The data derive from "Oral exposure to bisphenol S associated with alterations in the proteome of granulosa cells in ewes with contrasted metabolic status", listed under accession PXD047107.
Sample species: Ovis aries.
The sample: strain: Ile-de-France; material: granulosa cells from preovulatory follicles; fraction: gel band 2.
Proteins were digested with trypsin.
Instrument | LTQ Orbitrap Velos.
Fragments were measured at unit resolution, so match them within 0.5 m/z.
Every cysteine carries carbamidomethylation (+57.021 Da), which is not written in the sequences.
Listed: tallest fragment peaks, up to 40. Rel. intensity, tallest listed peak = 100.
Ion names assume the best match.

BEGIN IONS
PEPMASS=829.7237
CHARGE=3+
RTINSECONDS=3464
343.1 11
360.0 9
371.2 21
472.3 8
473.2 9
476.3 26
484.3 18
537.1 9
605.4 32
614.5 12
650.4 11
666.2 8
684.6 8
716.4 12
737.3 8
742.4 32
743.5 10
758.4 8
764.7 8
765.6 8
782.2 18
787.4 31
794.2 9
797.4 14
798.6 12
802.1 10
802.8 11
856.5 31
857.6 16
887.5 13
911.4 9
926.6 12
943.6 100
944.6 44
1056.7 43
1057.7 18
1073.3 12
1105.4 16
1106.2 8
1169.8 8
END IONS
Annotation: 476.3 y4+ | 605.4 y5+ +E | 742.4 y6+ +H | 856.5 y7+ +N | 943.6 y8+ +S | 472.3 y8++ | 1056.7 y9+ +I | 1169.8 y10+ +L | 782.2 y13++ +YET | 666.2 b5+ | 797.4 b6+ +M | 716.4 b11++ | 743.5 y6+ 13C | 857.6 y7+ 13C | 944.6 y8+ 13C | 1057.7 y9+ 13C
Peptide call: M[Oxidation]M[Oxidation]EEIMKYETLISNHESTIR (prob. 45%) or MM[Oxidation]EEIM[Oxidation]KYETLISNHESTIR (prob. 30%) or M[Oxidation]MEEIM[Oxidation]KYETLISNHESTIR (prob. 25%)
Localization is not certain.
Observed mass: 2486.149 Da